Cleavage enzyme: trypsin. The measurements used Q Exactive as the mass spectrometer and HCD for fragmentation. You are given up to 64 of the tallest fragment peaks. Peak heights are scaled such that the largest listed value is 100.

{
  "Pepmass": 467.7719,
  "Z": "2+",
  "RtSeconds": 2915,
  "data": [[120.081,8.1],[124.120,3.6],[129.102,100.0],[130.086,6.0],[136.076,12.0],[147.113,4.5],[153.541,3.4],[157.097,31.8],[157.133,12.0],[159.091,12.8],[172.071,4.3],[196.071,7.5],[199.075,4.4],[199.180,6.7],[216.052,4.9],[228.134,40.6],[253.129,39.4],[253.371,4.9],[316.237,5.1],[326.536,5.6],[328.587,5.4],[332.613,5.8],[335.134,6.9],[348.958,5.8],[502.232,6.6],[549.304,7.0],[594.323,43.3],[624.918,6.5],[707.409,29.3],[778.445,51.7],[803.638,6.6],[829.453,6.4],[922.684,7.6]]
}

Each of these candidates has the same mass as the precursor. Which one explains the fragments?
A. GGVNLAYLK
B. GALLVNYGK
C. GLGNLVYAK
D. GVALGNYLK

D
Match counts for b and y ions: 1 for A, 1 for B, 3 for C and 6 for D.

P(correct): 99%
Labelled peaks:
129.102 → a2
130.086 → y1-NH3
136.076 → immonium Y
147.113 → y1
157.097 → b2
172.071 → internal GN
228.134 → b3
335.134 → internal GNY
594.323 → y5
707.409 → y6
778.445 → y7